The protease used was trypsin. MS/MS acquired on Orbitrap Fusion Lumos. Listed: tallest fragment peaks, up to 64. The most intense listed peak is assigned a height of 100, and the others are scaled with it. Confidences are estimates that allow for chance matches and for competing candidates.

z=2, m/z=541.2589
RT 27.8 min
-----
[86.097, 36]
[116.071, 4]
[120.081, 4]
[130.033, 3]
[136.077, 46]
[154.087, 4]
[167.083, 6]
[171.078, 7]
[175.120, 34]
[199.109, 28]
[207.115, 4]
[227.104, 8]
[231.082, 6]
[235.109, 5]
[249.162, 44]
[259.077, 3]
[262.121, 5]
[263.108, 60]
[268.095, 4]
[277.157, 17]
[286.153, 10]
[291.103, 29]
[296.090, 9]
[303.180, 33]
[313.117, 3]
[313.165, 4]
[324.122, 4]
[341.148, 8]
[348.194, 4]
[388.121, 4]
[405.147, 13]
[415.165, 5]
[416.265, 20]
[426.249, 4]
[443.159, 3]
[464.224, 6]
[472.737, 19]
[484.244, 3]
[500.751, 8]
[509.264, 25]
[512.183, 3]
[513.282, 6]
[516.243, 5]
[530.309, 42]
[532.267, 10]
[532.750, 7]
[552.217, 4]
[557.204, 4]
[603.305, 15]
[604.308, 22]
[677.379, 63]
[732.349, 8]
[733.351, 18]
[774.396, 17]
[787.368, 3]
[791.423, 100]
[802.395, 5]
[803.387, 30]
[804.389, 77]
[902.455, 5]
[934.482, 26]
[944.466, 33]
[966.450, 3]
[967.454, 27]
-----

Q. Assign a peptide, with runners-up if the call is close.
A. M[Oxidation]E[Methyl]NFNIQR
How sure: very likely

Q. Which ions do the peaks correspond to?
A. {"immonium L/I": 86.097, "immonium F": 120.081, "y(1)": 175.120, "b(2)-CH4SO": 227.104, "NF internal": 262.121, "a(2)": 263.108, "y(2)-NH3": 286.153, "b(2)": 291.103, "y(2)": 303.180, "b(3)-CH4SO": 341.148, "b(3)-NH3": 388.121, "b(3)": 405.147, "y(3)": 416.265, "parent-CH4SO 2+": 509.264, "y(4)-NH3": 513.282, "y(4)": 530.309, "parent-NH3 2+": 532.750, "b(4)": 552.217, "y(5)": 677.379, "y(6)-NH3": 774.396, "y(6)": 791.423, "y(7)": 934.482}

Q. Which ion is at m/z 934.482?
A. The peak at m/z 934.482 comes from y(7), that is, the last 7 residues (ENFNIQR), charge 1+.

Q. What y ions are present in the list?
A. y1, y2, y3, y4, y5, y6 and y7.

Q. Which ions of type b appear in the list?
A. b2, b3 and b4.